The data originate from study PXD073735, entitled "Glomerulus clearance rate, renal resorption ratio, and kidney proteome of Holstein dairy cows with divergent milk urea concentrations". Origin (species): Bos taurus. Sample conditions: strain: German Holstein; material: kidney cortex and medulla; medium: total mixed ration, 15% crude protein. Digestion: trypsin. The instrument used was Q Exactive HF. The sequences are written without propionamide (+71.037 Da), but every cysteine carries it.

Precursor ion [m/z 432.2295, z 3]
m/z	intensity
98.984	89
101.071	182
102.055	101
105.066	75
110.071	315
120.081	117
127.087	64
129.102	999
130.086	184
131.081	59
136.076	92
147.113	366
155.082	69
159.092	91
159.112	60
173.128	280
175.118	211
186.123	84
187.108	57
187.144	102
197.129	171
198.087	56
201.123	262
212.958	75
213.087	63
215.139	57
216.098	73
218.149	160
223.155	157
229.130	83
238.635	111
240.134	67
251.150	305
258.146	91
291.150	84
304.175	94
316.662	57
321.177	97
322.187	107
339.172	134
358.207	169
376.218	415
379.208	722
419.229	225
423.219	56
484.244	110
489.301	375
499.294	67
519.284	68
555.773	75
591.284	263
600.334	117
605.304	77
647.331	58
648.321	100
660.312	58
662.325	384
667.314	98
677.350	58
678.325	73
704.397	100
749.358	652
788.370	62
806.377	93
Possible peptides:
1. HLAGPDSQLGTAK, almost certain, 99%
Modifications: none
Calculated monoisotopic mass: 1293.6677 Da
Error: -0.8 ppm
Explained intensity: 58%
Bonds covered: 10 of 12
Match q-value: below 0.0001
Protein match: Translation initiation factor eIF2B subunit delta (EIF2B4, Q3T058)
Residues: 76-88
Species: Bos taurus
Order taken from the database: H1-L2, G10-T11
Fragment assignments:
  101.071 imm(Q)
  110.071 imm(H)
  127.087 internal-GP-CO
  129.102 y1-H2O
  130.086 y1-NH3
  147.113 y1
  155.082 internal-GP
  198.087 internal-SQ-H2O
  201.123 y2-NH3
  213.087 internal-PD
  216.098 internal-SQ
  218.149 y2
  223.155 a2
  238.635 b5++
  251.150 b2
  304.175 b3-H2O
  322.187 b3
  358.207 y4-H2O
  376.218 y4
  379.208 b4
  489.301 y5
  591.284 b6
  600.334 y6-NH3
  660.312 b7-H2O
  678.325 b7
  704.397 y7
  788.370 b8-H2O
  806.377 b8